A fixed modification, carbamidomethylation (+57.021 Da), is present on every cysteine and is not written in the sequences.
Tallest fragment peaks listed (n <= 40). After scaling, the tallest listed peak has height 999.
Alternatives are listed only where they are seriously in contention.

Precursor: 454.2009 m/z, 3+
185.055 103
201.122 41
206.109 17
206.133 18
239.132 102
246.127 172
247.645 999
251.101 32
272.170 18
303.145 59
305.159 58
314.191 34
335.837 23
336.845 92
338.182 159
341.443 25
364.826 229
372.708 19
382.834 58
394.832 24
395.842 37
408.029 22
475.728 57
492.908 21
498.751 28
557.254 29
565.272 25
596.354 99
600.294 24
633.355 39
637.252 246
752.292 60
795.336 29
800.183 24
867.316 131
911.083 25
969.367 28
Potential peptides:
* DDYSRDDYRR	highly likely, 90%
Modifications: none
Mass error: +0.4 ppm
Share of listed intensity explained: 54%
Bonds covered: 3 of 9
From protein: Eukaryotic translation initiation factor 4B (EIF4B, P23588)
Protein positions: 314-323
Organism: Homo sapiens
Neutral mass: 1359.581 Da
Order taken from the database: D1-R5, Y8-R10
What each peak is: 247.65 y3^2 | 637.25 b5 | 867.32 b7 | 239.13 y3-17^2 | 752.29 b6 | 305.16 y4^2 | 475.73 y7-17^2 | 314.19 y2-17 | 251.10 internal-YS | 557.25 y8-17^2

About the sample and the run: Sample origin: Homo sapiens. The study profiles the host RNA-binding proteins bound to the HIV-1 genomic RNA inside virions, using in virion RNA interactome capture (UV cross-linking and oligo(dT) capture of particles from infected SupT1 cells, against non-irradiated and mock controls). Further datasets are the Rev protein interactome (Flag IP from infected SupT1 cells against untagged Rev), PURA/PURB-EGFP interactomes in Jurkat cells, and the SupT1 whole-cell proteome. Recorded for this sample: strain: SupT1; material: Flag immunoprecipitate from cell lysate. Digestion protease: trypsin. The mass spectrometer used for acquisition was Q Exactive. The peak lists were processed by MaxQuant, which moves fragments of known charge to their 1+ m/z.